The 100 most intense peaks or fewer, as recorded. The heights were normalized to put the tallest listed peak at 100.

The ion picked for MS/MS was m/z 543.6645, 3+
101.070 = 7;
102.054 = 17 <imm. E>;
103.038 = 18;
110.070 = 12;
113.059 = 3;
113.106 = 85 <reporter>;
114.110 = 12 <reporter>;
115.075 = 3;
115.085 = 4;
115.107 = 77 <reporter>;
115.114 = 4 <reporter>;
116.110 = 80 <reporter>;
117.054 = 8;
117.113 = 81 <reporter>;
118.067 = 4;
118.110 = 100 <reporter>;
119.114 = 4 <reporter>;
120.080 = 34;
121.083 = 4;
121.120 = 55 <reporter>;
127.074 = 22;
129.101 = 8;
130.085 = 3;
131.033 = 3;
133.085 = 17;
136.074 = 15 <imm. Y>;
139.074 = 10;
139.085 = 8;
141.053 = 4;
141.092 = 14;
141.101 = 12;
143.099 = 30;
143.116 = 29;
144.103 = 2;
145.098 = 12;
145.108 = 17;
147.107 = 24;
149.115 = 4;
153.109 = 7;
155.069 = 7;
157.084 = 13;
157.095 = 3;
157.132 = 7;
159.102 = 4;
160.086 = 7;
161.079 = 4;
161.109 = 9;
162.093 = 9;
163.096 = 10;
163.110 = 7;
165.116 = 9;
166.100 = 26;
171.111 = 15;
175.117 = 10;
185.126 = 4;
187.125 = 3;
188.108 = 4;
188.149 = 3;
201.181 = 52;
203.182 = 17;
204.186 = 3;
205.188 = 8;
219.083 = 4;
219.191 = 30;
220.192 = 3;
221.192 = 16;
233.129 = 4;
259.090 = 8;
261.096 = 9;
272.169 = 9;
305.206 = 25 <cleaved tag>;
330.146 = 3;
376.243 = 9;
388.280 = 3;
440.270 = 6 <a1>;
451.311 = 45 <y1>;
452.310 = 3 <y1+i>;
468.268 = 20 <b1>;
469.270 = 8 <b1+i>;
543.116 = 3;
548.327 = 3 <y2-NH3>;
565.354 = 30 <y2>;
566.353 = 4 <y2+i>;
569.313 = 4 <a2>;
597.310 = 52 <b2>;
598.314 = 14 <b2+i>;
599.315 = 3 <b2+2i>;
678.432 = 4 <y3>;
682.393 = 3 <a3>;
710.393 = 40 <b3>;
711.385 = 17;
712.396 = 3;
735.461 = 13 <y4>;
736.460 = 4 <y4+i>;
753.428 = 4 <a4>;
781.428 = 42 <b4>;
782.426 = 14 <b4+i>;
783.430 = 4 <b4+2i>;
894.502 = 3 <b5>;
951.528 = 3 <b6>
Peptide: [iTRAQ8plex]-YELAIGLNK[iTRAQ8plex]
Certainty: 0.99
Modifications: an iTRAQ 8-plex tag on the N-terminus and an iTRAQ 8-plex tag on K9; Chemical formula: C61[13C]14H125N17[15N]2O20; Mass error: -2.6 ppm; Observed mass: 1627.972 Da; Residues whose order the peaks leave open: none

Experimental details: The origin of the sample is Drosophila melanogaster. Sample conditions: material: male reproductive system (testis, accessory gland, ejaculatory duct, ejaculatory bulb); extract: TiO2 phosphopeptide enrichment; mixed conditions: Wolbachia wMel-infected and uninfected males, 3 replicates each. The protease used was trypsin. Mass spectrometer Q Exactive HF, fragmentation HCD.